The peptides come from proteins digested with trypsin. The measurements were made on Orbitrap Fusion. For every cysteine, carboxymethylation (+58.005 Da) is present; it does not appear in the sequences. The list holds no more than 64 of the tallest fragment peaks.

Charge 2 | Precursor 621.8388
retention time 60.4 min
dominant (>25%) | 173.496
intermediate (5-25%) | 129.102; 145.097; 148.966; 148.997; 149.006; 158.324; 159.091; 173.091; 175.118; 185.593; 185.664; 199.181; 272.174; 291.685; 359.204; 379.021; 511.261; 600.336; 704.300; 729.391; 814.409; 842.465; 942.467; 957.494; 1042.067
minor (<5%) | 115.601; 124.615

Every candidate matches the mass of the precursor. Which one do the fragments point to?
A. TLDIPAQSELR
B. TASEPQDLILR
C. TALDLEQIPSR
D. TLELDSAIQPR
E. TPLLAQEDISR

C fits best.

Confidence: secure, 99%
Fragment annotation: 145.097: a2; 173.091: b2; 175.118: y1; 359.204: y3; 600.336: y5; 729.391: y6; 842.465: y7; 957.494: y8